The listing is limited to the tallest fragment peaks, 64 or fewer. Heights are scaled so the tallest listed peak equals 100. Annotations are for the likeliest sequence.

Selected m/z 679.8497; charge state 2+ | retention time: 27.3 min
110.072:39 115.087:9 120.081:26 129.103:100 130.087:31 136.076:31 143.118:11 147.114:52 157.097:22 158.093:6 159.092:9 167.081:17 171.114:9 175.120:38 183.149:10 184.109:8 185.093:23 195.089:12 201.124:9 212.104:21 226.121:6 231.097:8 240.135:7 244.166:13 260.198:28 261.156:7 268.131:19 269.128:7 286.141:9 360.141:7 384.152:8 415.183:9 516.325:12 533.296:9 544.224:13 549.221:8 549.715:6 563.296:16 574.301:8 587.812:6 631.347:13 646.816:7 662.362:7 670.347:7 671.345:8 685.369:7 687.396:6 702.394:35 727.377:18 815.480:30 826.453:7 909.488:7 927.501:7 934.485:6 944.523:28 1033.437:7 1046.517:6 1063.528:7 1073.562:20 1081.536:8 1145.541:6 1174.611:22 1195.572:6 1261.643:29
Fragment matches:
mz,ion
147.114,y1+ +K
261.156,y2+ +N
516.325,y4+ +RV
631.347,y5+ +D
702.394,y6+ +A
815.480,y7+ +I
944.523,y8+ +E
1073.562,y9+ +E
1174.611,y10+ +T
587.812,y10++
1261.643,y11+ +S
185.093,b2+ +PS
286.141,b3+ +T
415.183,b4+ +E
544.224,b5+ +E
129.103,y1-H2O+
130.087,y1-NH3+
685.369,y6-NH3+
927.501,y8-NH3+
167.081,b2-H2O+
268.131,b3-H2O+
1195.572,b11-NH3+
157.097,a2+
671.345,parent-NH3++
231.097,int. TE
360.141,int. TEE
Peptide call: PSTEEIADRVNK [0.99]
Modifications: none
Calculated monoisotopic mass: 1357.6838 Da
Share of listed intensity explained: 54%
Precursor neutral mass: 1357.685 Da
Specificity: one end was not made by the enzyme

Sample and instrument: The proteins had been digested by trypsin. Fragment ions were generated by HCD.